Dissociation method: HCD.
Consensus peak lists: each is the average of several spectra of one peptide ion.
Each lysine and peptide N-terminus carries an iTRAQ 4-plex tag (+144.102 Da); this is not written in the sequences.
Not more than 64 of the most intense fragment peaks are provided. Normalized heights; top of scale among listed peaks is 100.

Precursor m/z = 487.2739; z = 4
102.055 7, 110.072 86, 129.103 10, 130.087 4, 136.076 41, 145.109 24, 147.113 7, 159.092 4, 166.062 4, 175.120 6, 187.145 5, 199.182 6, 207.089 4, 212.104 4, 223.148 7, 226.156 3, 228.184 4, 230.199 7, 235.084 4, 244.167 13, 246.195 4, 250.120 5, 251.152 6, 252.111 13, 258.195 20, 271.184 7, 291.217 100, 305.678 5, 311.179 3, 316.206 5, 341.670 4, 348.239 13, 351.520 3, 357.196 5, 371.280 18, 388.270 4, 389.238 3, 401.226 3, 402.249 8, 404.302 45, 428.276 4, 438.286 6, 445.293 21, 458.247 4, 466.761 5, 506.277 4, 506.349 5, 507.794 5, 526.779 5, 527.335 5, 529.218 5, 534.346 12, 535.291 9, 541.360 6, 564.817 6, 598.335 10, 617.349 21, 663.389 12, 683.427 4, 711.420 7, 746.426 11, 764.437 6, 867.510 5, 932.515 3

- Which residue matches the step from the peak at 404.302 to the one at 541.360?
  The difference is 137.058, which corresponds to histidine (H), residue mass 137.059.

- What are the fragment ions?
  E immonium: 102.055
H immonium: 110.072
Y immonium: 136.076
tag ion: 145.109
a1: 230.199
internal IH: 251.152
internal HN: 252.111
b1: 258.195
y3++: 271.184
y1: 291.217
y7+++: 357.196
b2: 371.280
y5-NH3++: 401.226
y2: 404.302
y6-NH3++: 458.247
y6++: 466.761
a3: 506.349
b7++: 507.794
y7-NH3++: 526.779
internal HNYN: 529.218
b3: 534.346
y7++: 535.291
y3: 541.360
b8++: 564.817
b4: 663.389
b5-H2O: 746.426
b5: 764.437
y6: 932.515

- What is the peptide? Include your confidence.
  LIYETIHNYNHLK
Match probability: 0.99